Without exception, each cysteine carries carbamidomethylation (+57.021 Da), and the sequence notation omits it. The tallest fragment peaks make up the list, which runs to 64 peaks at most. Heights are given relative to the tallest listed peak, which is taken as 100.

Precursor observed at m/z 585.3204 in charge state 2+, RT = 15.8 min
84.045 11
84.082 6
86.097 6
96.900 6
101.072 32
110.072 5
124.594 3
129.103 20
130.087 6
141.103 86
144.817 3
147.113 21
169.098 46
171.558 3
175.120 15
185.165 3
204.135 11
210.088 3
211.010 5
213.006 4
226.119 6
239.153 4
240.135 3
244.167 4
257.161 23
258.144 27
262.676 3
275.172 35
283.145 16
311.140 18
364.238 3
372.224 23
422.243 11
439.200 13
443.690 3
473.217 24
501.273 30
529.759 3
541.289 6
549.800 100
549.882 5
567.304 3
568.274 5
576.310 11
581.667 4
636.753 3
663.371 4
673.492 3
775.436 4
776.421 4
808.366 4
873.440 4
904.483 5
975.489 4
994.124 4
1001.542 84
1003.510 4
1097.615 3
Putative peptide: APPETRVSQGK
Match probability: 95%
Mods: none; Monoisotopic mass: 1168.6200 Da; Share of listed intensity explained: 59%; Bond coverage: 6 of 10; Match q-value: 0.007; Protein's organism: Mus musculus; Neutral mass: 1168.626 Da; Order not shown by the fragments: T5-Q9
Annotated peaks: 84.045 [immonium E-H2O]; 84.082 [immonium K-NH3]; 101.072 [immonium Q]; 129.103 [y1-H2O+]; 130.087 [y1-NH3+]; 141.103 [a2+]; 147.113 [y1+]; 169.098 [b2+]; 204.135 [y2+]; 501.273 [y9++]; 541.289 [y10-NH3++]; 549.800 [y10++]; 576.310 [precursor-H2O++]; 775.436 [y7+]; 904.483 [y8+]; 1001.542 [y9+]

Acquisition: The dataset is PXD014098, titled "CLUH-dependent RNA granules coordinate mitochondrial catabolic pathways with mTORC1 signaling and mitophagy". The specimen is from Mus musculus. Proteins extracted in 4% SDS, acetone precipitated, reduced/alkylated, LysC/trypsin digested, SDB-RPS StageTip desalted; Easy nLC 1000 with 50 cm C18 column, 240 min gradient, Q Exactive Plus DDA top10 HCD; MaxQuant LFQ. Experimental condition: material: primary hepatocytes; genotype: liver-specific Cluh knockout. Digestion protease: trypsin. Fragmentation type: HCD.